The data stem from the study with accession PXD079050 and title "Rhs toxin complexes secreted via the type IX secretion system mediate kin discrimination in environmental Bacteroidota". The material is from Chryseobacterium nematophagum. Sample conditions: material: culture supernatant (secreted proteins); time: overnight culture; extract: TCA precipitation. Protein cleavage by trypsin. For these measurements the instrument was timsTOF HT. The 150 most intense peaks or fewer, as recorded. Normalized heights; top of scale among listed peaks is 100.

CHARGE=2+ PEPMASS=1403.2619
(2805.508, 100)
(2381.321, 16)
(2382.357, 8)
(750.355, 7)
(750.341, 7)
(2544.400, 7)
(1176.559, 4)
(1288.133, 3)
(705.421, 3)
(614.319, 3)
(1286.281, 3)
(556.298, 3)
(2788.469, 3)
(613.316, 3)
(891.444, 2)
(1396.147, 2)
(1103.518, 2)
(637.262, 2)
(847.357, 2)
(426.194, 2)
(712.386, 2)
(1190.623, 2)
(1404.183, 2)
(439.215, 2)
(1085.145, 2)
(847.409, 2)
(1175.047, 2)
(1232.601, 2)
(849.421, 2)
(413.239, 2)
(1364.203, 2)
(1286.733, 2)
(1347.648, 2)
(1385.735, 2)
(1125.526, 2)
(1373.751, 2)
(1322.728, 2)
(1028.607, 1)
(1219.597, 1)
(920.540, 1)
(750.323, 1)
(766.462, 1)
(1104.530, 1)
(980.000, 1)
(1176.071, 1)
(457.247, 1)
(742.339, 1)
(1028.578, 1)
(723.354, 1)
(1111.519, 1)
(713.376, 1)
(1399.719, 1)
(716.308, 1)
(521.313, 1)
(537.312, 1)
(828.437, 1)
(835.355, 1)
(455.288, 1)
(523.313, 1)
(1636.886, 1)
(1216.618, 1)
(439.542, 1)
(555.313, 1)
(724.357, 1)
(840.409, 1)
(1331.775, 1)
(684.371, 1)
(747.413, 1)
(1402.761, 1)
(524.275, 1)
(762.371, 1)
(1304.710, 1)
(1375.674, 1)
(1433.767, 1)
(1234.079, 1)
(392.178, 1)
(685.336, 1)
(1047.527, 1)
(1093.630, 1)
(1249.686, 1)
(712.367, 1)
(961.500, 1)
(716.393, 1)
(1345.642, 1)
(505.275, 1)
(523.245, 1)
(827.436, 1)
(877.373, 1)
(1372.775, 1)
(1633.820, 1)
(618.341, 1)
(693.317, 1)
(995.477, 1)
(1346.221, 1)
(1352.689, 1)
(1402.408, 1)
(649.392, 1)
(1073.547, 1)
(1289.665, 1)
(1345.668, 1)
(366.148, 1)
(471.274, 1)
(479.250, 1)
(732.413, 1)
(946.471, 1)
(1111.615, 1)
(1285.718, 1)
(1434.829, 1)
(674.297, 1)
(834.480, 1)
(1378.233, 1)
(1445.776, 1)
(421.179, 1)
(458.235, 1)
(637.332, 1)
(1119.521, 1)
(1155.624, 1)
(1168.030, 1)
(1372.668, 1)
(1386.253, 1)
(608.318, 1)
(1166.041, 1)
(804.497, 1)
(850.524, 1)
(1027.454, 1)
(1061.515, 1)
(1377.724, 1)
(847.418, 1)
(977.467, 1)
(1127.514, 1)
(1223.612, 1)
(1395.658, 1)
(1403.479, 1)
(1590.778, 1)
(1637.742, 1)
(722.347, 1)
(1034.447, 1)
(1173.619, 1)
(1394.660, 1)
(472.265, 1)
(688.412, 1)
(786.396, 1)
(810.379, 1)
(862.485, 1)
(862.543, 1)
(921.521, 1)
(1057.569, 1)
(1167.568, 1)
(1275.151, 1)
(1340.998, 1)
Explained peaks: y_4 at 521.313, y_6 at 705.421, y_7 at 804.497, y_13 at 1433.767, y_19^2 at 1028.578, y_20^2 at 1085.145, y_22 at 2381.321, y_23 at 2544.400, y_24^2 at 1346.221, b_5 at 637.262, b_6 at 750.341, b_7 at 847.409, b_9 at 1073.547, b_11 at 1285.718, b_12 at 1372.775, y_6-NH3 at 688.412, b_10-NH3 at 1155.624, a_6 at 722.347, precursor at 2805.508
Sequences that fit:
#1 NFYPDLPIIVISGQESIDVAINFLK 0.90
Modifications: none | Chemical formula: C132H205N29O38 | Monoisotopic mass: 2804.5000 Da | Precursor error: +3.3 ppm | Explained intensity: 47% | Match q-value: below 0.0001 | Source protein: Sigma-54-dependent Fis family transcriptional regulator (D1632_08245, A0A3M7LC93) | Location: 70-94 | Taxon: Chryseobacterium nematophagum | Observed mass: 2804.509 Da